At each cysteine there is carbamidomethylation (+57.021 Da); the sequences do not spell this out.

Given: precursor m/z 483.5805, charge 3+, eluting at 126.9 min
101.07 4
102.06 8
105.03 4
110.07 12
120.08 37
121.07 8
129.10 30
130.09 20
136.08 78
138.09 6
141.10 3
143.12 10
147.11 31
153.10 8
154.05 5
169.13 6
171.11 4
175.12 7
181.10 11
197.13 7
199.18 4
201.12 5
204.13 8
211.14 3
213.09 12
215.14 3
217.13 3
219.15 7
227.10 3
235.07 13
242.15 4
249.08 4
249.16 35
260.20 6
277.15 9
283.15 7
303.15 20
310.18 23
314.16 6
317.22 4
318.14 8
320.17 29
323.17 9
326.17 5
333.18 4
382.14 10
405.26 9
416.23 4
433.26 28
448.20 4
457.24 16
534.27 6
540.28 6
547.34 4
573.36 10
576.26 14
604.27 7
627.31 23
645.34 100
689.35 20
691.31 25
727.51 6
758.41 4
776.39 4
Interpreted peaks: y1 +K (147.11); y2 +Y (310.18); y3 +F (457.24); y5 +SM(ox) (691.31); b2 +YR (320.17); b3 +L (433.26); b3++ (217.13); b5 +PD (645.34); b5++ (323.17); y1-H2O (129.10); y1-NH3 (130.09); y5-CH4SO (627.31); b2-NH3 (303.15); b3-NH3 (416.23); a3 (405.26); internal-IS (201.12); internal-LP (211.14); internal-PD (213.09); internal-SM(ox) (235.07); internal-LPD (326.17); internal-SM(ox)F (382.14); imm F (120.08); imm Y (136.08)
Potential peptides:
  YRLPDISM(ox)FYK - confident
Mods: oxidation on M8 | Chemical formula: C68H101N15O18S | Error: +1.9 ppm | Share of listed intensity explained: 64% | Backbone bonds with an ion: 7 of 10 | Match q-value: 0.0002 | Protein match: NADH dehydrogenase [ubiquinone] 1 alpha subcomplex subunit 10, mitochondrial (nuo-4, Q21233) | Protein positions: 129-139 | Organism: Caenorhabditis elegans | Measured neutral mass: 1447.720 Da | Order not shown by the fragments: Y1-R2, P4-D5, S7-M8

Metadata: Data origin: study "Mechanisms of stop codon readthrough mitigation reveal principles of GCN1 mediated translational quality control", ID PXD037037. The study covers Caenorhabditis elegans and Homo sapiens. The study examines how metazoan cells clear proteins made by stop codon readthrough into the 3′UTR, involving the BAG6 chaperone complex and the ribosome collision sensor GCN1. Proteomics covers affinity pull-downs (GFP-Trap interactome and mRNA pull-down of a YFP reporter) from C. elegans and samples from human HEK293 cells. Enzymatic digestion was performed using trypsin. Run on Q Exactive HF, fragmented with HCD.